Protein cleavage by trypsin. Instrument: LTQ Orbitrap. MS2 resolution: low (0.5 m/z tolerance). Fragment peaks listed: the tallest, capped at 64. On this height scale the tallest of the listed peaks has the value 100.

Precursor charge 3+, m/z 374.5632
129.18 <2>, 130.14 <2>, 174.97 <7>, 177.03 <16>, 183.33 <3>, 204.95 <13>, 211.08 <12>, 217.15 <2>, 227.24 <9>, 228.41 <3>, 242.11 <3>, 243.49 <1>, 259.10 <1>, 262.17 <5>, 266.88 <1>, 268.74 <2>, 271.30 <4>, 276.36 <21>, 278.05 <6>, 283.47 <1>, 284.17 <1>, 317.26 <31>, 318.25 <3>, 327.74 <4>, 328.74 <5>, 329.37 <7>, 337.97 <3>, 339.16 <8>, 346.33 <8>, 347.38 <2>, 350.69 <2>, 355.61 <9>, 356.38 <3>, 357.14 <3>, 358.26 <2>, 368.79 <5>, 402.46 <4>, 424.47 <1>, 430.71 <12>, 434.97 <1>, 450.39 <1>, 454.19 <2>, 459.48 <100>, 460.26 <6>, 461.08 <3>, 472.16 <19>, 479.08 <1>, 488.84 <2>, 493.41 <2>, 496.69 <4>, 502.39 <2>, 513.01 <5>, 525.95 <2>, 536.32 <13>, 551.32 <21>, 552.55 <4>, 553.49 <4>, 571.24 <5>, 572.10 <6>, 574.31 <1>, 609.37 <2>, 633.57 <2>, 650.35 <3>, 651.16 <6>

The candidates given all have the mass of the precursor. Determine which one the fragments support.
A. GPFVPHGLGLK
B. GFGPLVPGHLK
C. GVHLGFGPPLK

B
b and y ions with a match: 5 for A, 12 for B and 6 for C.

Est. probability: 95%
Peak labels: 177.03 [a2+], 204.95 [b2+], 262.17 [b3+], 276.36 [y5++], 355.61 [y10+++], 430.71 [y8++], 459.48 [y9++], 472.16 [b5+], 551.32 [y5+], 571.24 [b6+]